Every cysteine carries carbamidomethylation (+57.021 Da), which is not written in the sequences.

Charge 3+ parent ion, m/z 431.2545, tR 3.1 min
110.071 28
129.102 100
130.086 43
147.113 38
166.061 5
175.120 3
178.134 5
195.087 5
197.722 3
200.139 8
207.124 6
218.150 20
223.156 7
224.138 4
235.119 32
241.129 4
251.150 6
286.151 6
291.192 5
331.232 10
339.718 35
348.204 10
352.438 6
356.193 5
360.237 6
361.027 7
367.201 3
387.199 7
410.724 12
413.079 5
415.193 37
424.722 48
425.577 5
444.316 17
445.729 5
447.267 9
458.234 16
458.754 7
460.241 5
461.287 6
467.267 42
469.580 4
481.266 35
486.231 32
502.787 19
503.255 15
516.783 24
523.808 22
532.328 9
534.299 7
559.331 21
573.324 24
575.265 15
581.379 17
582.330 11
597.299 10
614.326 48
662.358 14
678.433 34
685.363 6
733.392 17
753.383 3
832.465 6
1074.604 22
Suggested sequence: REEAKPHILAK, probability 99%
Calculated monoisotopic mass: 1290.7408 Da
Source protein: 2-methylcitrate dehydratase (SMACR_01359, A0A8S8ZW27)
Location: 508-518
Taxon: Sordaria macrospora
Peak identities:
- 129.10: y1-18
- 614.33: b5
- 424.72: b7^2+
- 130.09: y1-17
- 147.11: y1
- 415.19: b3
- 339.72: y6^2+
- 481.27: b8^2+
- 678.43: y6
- 235.12: int(PH)
- 486.23: b4
- 110.07: H immonium
- 573.32: b10^2+
- 1074.60: b9
- 218.15: y2
- 444.32: y4
- 581.38: y5
- 458.23: a4
- 348.20: int(PHI)
- 331.23: y3
- 597.30: b5-17
- 532.33: int(PHILA)
- 200.14: y2-18
- 223.16: int(HI-28)
- 387.20: a3
- 251.15: int(HI)
- 461.29: int(PHIL)
- 286.15: b2
- 207.12: int(PH-28)
- 291.19: y5^2+
- 425.58: precursor-17^3+
- 356.19: b6^2+
Another precursor seems to contribute: TTLHGSVGHVAGASSGKR, charge 4, m/z 431.23; its peaks: y1 175.12, y3 360.24, y4 447.27, y5 534.30, y7 662.36, y8 733.39, y9 832.47

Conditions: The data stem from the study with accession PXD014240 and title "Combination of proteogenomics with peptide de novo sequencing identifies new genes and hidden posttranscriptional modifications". Sample species: Sordaria macrospora. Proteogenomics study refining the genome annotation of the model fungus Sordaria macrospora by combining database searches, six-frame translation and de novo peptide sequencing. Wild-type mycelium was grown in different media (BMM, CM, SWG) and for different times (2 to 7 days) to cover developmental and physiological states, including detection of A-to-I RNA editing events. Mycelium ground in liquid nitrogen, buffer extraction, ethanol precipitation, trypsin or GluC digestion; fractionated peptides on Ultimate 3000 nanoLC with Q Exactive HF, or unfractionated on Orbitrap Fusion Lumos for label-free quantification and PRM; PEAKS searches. Experimental condition: strain: R19027 (wild type); genotype: wild type; genome: PRJNA391581; material: mycelium; time: 7 days; medium: BMM liquid medium; method: trypsin digestion, pH 8. Enzymatic digestion was performed using trypsin.